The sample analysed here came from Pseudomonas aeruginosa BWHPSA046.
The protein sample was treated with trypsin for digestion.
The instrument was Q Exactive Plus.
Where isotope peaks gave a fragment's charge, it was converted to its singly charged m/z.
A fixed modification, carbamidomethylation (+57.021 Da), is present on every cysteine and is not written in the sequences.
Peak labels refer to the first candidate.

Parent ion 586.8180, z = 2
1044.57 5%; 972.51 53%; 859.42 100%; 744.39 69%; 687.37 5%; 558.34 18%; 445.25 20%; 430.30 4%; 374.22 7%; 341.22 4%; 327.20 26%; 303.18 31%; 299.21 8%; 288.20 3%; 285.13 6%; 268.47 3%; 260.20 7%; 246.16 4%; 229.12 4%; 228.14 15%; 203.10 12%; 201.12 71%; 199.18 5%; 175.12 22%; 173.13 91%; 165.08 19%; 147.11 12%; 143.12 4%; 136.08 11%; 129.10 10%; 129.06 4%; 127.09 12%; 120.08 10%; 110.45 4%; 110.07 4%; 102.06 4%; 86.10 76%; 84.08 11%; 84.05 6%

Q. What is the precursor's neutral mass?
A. Neutral mass: 1171.621 Da; formula: (m/z − 1.00728) × 2.

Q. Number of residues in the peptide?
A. Length: 11 residues.

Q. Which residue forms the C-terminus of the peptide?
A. Arginine, symbol R.

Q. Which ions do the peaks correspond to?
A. y1 +R 175.12 | y2 +Q 303.18 | y3 +A 374.22 | y4 +A 445.25 | y5 +L 558.34 | y6 +E 687.37 | y7 +G 744.39 | y8 +D 859.42 | y9 +L 972.51 | b2 +SL 201.12 | a2 173.13 | int LD 229.12 | imm(E-H2O) 84.05 | imm(L/I) 86.10 | imm(E) 102.06

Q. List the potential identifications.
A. SLLDGELAAQR (confidence 0.99)

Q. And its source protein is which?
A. Acyl-CoA dehydrogenase (GNQ48_24795, A0A222D8H6), residues 252 to 262 (shared; other genes: 4).

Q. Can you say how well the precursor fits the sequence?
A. Calculated m/z 586.8171 implies an error of +1.5 ppm.